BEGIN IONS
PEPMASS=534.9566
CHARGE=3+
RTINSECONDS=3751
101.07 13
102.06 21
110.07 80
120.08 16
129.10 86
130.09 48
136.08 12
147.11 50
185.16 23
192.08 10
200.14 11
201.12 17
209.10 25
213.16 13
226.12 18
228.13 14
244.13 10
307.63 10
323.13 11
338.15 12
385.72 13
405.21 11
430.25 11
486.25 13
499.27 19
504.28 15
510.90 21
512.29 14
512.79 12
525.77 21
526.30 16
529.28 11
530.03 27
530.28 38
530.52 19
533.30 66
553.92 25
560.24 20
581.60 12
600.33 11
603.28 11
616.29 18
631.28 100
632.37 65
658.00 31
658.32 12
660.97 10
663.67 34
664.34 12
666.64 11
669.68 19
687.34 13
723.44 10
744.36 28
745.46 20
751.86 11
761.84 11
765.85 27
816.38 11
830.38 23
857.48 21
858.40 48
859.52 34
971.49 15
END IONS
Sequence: SRSDNALNLVTERK - firm, 99%
Modifications: none; Explained intensity: 42%; Cleavages seen: 7 of 13; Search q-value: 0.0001; From protein: Prickle-like protein 1 (PRICKLE1, Q96MT3); Organism: Homo sapiens; Neutral mass: 1601.848 Da; Stretches of unproven order: S1-N5, T11-R13
Fragment assignments: b(6) at 631.28 | y(1)-H2O at 129.10 | y(4) at 533.30 | y(5) at 632.37 | y(1) at 147.11 | b(8) at 858.40 | y(1)-NH3 at 130.09 | b(7) at 744.36 | imm. E at 102.06 | b(5) at 560.24 | y(6) at 745.46 | b(9) at 971.49 | b(9)^2 at 486.25 | p-NH3^3 at 529.28 | y(7)^2 at 430.25 | a(6) at 603.28 | b(6)-NH3^2 at 307.63

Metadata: Taxonomy: Homo sapiens. Sample conditions: material: brain; extract: sarkosyl-insoluble fraction; method: label-free LC-MS/MS, Q Exactive Plus. The digesting enzyme was trypsin. The data were collected using HCD fragmentation.